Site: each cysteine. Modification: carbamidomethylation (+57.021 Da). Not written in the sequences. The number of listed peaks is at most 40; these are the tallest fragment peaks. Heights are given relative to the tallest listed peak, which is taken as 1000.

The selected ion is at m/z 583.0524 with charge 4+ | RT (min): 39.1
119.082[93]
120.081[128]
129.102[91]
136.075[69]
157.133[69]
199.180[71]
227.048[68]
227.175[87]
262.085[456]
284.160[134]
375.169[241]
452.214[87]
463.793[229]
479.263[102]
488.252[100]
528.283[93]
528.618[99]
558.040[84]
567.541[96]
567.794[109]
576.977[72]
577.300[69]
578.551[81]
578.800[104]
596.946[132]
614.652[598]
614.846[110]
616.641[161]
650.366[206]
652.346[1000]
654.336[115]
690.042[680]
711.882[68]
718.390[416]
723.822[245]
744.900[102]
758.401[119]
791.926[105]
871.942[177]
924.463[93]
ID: TCILVCFPGAPRPSEEAIRR
Confidence in the match: probable, 90%
Matched intensity: 63%
Cleavages seen: 7 of 19
Measured neutral mass: 2328.180 Da
Residues whose order the peaks leave open: T1-C2, P8-R12, P13-R20
Annotated peaks: 479.263 -> y8²⁺ | 718.390 -> y13²⁺ | 791.926 -> y14²⁺ | 528.283 -> y14³⁺ | 871.942 -> y15²⁺ | 614.652 -> y16³⁺ | 652.346 -> y17³⁺ | 690.042 -> y18³⁺ | 262.085 -> b2 | 375.169 -> b3 | 488.252 -> b4 | 578.551 -> precursor-H2O⁴⁺ | 578.800 -> precursor-NH3⁴⁺ | 199.180 -> int(IL-CO) | 227.175 -> int(IL) | 120.081 -> imm. F | 528.618 -> y14³⁺ 13C

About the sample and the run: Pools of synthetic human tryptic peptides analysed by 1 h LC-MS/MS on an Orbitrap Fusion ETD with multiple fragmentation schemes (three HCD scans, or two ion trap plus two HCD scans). Experimental condition: run type: standard. Fragment ions were generated by HCD. Origin: chemical peptide synthesis.